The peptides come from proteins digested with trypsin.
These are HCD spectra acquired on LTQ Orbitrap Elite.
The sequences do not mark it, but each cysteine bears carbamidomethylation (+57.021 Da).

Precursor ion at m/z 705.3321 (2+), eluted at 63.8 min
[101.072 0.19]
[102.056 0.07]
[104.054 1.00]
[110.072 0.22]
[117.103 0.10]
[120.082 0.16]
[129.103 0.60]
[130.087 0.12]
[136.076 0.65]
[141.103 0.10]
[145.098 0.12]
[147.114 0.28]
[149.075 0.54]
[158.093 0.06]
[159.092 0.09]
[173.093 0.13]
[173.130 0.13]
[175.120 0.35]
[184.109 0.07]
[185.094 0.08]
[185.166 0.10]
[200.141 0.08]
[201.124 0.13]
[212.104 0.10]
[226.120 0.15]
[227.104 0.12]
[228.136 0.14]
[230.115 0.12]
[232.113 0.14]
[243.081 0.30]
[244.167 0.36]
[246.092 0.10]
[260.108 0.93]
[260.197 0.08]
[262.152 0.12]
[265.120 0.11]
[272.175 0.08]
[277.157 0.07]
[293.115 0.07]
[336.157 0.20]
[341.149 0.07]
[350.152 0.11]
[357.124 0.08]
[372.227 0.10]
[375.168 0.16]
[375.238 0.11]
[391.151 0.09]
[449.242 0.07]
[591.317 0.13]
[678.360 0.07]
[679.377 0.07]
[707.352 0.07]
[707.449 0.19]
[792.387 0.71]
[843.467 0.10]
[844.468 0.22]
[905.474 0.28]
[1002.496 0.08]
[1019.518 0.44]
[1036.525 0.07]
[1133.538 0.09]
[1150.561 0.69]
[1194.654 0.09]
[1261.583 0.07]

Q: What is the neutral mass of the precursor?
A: It is 1408.650 Da, since (m/z − 1.00728) × 2 gives that value.

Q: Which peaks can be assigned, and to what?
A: 175.120 y1 +R; 262.152 y2 +S; 375.238 y3 +I; 591.317 y5 +SE; 792.387 y7 +SN; 905.474 y8 +L; 1019.518 y9 +N; 1150.561 y10 +M; 260.108 b2 +MQ; 391.151 b3 +M; 158.093 y1-NH3; 1002.496 y9-NH3; 1133.538 y10-NH3; 1261.583 y11-NH3; 243.081 b2-NH3; 232.113 a2; 173.130 internal LS-CO; 200.141 internal NL-CO; 201.124 internal LS; 228.136 internal NL; 246.092 internal MN; 101.072 immonium Q; 102.056 immonium E; 104.054 immonium M

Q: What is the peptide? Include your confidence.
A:
1. MQMNLSNSEISR | almost certain, 99%

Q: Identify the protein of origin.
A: Mitochondrial thiamine pyrophosphate carrier 1 (MRS4, Q5A2T7), residues 54 to 65.

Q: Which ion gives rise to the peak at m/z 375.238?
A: m/z 375.238 is assigned as y3, that is, the last 3 residues (ISR), charge 1+.